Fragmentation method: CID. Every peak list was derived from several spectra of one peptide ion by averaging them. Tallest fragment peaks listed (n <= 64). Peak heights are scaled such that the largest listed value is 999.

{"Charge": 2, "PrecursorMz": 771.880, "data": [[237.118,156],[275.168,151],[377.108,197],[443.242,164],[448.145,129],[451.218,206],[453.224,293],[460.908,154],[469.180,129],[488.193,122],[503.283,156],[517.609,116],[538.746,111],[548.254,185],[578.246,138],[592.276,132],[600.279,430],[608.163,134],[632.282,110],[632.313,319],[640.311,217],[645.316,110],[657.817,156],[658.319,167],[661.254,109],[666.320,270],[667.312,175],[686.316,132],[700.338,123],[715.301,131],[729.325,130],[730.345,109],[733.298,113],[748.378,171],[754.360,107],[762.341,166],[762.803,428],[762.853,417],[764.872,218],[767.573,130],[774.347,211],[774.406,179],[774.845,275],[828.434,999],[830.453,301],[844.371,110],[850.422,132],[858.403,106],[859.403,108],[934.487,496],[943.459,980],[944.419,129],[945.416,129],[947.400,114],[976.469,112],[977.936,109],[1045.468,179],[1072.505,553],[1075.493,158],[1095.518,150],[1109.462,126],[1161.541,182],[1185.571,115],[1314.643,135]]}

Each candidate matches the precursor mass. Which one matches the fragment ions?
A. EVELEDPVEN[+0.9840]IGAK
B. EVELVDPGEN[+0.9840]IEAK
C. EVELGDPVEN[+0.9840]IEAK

A

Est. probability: 99%
Peak labels: 275.168: y(3); 453.224: b(4)-H2O; 503.283: y(5); 600.279: b(5); 632.313: y(6); 657.817: y(12)(2+); 658.319: y(12)(2+) isotope; 715.301: b(6); 762.853: precursor-H2O(2+); 828.434: y(8); 943.459: y(9); 1072.505: y(10); 1185.571: y(11); 1314.643: y(12)